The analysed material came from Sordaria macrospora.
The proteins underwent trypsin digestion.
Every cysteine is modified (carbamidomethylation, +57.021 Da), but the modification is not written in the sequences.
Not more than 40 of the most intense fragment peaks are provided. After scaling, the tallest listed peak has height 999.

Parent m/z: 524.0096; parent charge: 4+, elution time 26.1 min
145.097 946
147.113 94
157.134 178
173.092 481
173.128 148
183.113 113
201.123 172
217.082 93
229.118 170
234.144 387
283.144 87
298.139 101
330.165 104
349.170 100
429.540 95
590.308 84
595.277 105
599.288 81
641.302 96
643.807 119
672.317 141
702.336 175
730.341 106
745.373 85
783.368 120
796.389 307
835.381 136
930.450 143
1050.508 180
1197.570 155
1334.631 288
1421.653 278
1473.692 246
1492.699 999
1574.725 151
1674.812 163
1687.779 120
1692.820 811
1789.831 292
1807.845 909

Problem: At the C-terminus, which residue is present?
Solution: It is lysine (K).

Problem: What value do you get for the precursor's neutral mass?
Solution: The calculation (m/z − 1.00728) × 4 returns 2092.009 Da.

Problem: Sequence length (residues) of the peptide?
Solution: Its length is 19 residues.

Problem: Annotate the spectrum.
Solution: 147.113 = y1 +K, 234.144 = y2 +S, 349.170 = y3 +D, 835.381 = y7, 1050.508 = y9 +SK, 1197.570 = y10 +F, 599.288 = y10²⁺, 1334.631 = y11 +H, 1421.653 = y12 +S, 1492.699 = y13 +A, 796.389 = y14²⁺ +V, 1692.820 = y15 +T, 1807.845 = y16 +D, 173.092 = b2 +TA, 930.450 = b17²⁺, 702.336 = y6-H2O, 1574.725 = y14-NH3, 1674.812 = y15-H2O, 1789.831 = y16-H2O, 145.097 = a2, 173.128 = TV-CO internal, 183.113 = TV-H2O internal, 201.123 = TV internal, 217.082 = DT internal, 229.118 = LD internal, 330.165 = LDT internal

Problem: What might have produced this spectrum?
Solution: TALDTVASHFSKDENKDSK
Probability: 0.99

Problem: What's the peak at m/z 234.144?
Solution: For m/z 234.144, the assignment is y2: the last 2 residues (SK), charge 1+.

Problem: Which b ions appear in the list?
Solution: b2 and b17.

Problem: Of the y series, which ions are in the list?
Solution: y1, y2, y3, y7, y9, y10, y11, y12, y13, y14, y15 and y16.